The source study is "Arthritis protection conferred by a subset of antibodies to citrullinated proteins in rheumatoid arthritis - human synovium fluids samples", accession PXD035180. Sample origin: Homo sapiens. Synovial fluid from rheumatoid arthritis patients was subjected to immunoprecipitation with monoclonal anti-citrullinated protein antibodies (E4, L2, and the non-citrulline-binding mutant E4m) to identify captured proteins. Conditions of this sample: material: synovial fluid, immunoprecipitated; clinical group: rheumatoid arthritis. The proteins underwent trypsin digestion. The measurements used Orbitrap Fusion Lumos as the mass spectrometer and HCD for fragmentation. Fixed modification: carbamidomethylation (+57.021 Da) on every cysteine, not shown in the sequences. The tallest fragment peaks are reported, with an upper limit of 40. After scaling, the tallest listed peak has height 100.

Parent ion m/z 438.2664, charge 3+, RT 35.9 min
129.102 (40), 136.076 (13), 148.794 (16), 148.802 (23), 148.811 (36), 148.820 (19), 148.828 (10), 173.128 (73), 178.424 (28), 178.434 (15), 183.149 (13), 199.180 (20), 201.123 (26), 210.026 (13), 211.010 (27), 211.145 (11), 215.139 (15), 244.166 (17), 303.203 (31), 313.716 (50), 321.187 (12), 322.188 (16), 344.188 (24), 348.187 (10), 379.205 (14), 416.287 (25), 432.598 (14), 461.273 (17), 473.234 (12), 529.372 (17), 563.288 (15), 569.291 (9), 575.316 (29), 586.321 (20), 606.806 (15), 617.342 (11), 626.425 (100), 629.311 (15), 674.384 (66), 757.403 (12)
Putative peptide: SKEQLTPLIK(+27.99)K
Confidence: 0.80
Other contenders: SKEQLTPLIKK(+27.99) (prob. 0.10)
Too few site-determining ions to place the modification firmly.
Organism: Homo sapiens; Observed mass: 1311.777 Da
Interpreted peaks (best match): y2+ at 303.203, y3+ at 416.287, y4+ at 529.372, y5+ at 626.425, y5++ at 313.716, b4+ at 473.234, b5+ at 586.321, b6++ at 344.188, y1-H2O+ at 129.102, b5-NH3+ at 569.291